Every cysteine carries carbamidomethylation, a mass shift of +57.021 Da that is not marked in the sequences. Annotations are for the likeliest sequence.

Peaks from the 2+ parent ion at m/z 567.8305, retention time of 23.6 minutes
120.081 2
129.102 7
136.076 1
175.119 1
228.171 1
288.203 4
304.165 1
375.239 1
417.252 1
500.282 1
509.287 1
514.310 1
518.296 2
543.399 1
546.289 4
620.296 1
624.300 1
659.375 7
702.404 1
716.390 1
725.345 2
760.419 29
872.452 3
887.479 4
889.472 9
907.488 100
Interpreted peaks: 175.119 is y(1) +R; 288.203 is y(2) +I; 546.289 is y(4) +EE; 659.375 is y(5) +I; 760.419 is y(6) +T; 907.488 is y(7) +F; 518.296 is y(8)^2 +K; 228.171 is b(2) +VK; 375.239 is b(3) +F; 889.472 is y(7)-18; 509.287 is y(8)-18^2; 120.081 is imm(F)
Best hit: VKFTIEEIR 0.99
Monoisotopic mass: 1133.6445 Da
Precursor error: +1.8 ppm
Bonds covered: 7 of 8
From protein: Elongation factor Tu, chloroplastic (PPAR00522_LOCUS3207, A0A6U0UDS7)
Location: 2-10
Neutral mass: 1133.646 Da

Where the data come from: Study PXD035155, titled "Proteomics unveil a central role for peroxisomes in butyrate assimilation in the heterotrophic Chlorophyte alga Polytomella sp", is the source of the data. The analysed material came from Polytomella sp. SAG 198.80. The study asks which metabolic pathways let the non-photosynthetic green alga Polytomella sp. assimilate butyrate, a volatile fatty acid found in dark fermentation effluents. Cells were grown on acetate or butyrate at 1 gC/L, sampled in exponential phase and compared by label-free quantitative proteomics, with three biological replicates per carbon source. The sample: strain: SAG 198.80; material: cells; medium: HAP medium with acetate (1 gC/L); time: exponential growth phase. Digestion was done with trypsin. Instrument for these spectra: Q Exactive HF.